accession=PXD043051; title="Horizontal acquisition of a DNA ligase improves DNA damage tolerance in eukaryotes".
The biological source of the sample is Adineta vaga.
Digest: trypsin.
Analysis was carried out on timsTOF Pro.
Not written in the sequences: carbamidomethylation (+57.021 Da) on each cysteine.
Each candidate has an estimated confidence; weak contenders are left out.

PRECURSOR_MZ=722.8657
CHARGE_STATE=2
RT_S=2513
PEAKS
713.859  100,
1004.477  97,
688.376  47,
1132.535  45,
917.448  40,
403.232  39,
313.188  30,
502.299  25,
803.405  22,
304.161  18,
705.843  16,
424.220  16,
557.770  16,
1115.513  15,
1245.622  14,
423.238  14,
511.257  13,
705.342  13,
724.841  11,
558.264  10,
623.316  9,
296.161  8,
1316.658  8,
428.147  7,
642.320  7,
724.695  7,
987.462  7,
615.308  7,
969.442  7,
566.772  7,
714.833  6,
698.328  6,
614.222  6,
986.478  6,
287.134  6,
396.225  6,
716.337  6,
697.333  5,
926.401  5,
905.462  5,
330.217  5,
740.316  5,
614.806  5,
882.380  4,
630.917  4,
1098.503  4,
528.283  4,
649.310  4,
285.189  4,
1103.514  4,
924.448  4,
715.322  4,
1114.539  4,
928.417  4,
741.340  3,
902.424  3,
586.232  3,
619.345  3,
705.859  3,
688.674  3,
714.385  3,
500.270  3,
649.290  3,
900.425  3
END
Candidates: {"QALQSNDWVVER": 0.99}
Calculated mass: 1443.7106 Da
Share of listed intensity explained: 80%
Marked peaks: prec-H2O(2+) at 713.859, y8 at 1004.477, y5 at 688.376, y9 at 1132.535, y7 at 917.448, y3 at 403.232, b3 at 313.188, y4 at 502.299, y6 at 803.405, y2 at 304.161, b4-NH3 at 424.220, y9-H2O(2+) at 557.770, y9-NH3 at 1115.513, y10 at 1245.622, b4-H2O at 423.238, b5-NH3 at 511.257, y9-NH3(2+) at 558.264, y10(2+) at 623.316, b3-NH3 at 296.161, y11 at 1316.658, b6 at 642.320, y8-NH3 at 987.462, y10-NH3(2+)+i at 615.308, y9(2+) at 566.772, y8-H2O at 986.478, y2-NH3 at 287.134, b8-NH3 at 926.401, b7-NH3 at 740.316, y10-NH3(2+) at 614.806, b5 at 528.283, a3 at 285.189, y9-H2O at 1114.539, y7-NH3 at 900.425